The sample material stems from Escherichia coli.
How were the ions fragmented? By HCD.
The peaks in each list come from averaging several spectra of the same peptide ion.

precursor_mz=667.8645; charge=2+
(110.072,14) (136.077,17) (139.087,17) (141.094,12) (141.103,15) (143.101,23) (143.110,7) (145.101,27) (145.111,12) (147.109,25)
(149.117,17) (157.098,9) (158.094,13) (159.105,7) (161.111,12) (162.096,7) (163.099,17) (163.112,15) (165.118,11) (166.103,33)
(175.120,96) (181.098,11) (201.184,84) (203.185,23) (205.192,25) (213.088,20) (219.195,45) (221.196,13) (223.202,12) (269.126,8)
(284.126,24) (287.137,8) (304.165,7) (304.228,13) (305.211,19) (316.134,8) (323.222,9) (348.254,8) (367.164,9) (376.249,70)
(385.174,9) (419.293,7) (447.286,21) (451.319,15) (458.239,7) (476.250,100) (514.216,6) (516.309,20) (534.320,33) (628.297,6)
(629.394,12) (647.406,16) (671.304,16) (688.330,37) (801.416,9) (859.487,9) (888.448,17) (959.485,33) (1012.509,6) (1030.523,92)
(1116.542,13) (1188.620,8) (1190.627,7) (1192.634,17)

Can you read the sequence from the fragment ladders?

Precursor m/z 667.8645, charge 2+, neutral mass 1333.714 Da.

From a start of water plus a proton (19.018), the y ions read from the C-terminal end:
y1 175.120: +156.102 = R
y2 304.165: +129.045 = E
y4 476.250: +172.085 = a mass that would fit A + T
y6 688.330: +212.080 = a mass that would fit D + P
y7 801.416: +113.086 = L/I
y8 888.448: +87.032 = S
y9 959.485: +71.037 = A
Interval from the last y ion to the full peptide (MH+): 375.24 = A with the terminal +304.21

From the N-terminus, the b series, with one proton (1.007) as its origin:
b1 376.249: +375.242 = A with the terminal +304.21
b2 447.286: +71.037 = A
b3 534.320: +87.034 = S
b4 647.406: +113.086 = L/I
b6 859.487: +212.081 = a mass that would fit D + P

From these steps alone: [+304.2054]-AASL[gap 212.081][gap 172.085]ER. Mass does not tell L from I, so L stands for either.

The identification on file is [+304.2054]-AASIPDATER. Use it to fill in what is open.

The gap of 212.081 is PD, calculated 212.080.
The gap of 172.085 is AT, calculated 172.085.
Whole peptide: calculated 1333.714 Da, measured 1333.714.

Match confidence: 0.99
Explained peaks:
476.25	y4
175.12	y1
376.25	b1
688.33	y6
959.49	y9
534.32	b3
284.13	internal PDA
447.29	b2
213.09	internal PD
516.31	b3-18
305.21	intact tag
888.45	y8
647.41	b4
671.30	y6-17
158.09	y1-17
629.39	b4-18
385.17	internal PDAT
859.49	b6
801.42	y7
287.14	y2-17
348.25	a1
419.29	a2
304.17	y2
458.24	y4-18
514.22	internal PDATE